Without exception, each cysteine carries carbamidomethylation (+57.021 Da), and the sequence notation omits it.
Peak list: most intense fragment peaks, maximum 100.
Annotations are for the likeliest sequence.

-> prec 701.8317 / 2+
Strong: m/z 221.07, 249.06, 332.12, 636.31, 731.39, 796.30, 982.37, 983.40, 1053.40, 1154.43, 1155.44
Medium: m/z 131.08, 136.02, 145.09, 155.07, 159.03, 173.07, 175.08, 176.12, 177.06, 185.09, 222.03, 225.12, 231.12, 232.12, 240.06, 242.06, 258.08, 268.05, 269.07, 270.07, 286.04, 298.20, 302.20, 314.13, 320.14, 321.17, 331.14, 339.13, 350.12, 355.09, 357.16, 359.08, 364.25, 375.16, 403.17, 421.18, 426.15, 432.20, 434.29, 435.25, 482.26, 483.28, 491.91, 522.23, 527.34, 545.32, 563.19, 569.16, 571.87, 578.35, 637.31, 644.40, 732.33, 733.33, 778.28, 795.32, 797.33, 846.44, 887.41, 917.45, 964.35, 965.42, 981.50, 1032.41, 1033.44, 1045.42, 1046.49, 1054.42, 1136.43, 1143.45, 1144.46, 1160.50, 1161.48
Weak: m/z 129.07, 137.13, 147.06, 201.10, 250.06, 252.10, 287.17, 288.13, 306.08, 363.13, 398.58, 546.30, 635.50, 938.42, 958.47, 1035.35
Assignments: 185.09 -> y1 +R(+10.01), 298.20 -> y2 +L, 435.25 -> y3 +H, 522.23 -> y4 +S, 636.31 -> y5 +N, 796.30 -> y6 +C, 982.37 -> y7 +W, 491.91 -> y7^2, 1053.40 -> y8 +A, 1154.43 -> y9 +T, 249.06 -> b2 +TF, 350.12 -> b3 +T, 421.18 -> b4 +A, 778.28 -> y6-18, 964.35 -> y7-18, 1035.35 -> y8-18, 1136.43 -> y9-18, 231.12 -> b2-18, 332.12 -> b3-18, 403.17 -> b4-18, 221.07 -> a2, 159.03 -> immonium W, 637.31 -> y5 13C, 797.33 -> y6 13C, 983.40 -> y7 13C, 1054.42 -> y8 13C, 1155.44 -> y9 13C
Putative peptide: TFTAWCNSHLR(+10.01) (99%)
Chemical formula: C55[13C]6H89N15[15N]4O17S | Calculated mass: 1401.6487 Da | Error: +0.1 ppm | Explained intensity: 55% | Precursor neutral mass: 1401.649 Da

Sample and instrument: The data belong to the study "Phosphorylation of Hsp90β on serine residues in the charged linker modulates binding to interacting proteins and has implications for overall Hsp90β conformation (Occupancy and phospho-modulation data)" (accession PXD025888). The sample was taken from Homo sapiens. The peptides were measured on Orbitrap Fusion. Fragment masses are of low resolution, good to about 0.5 m/z.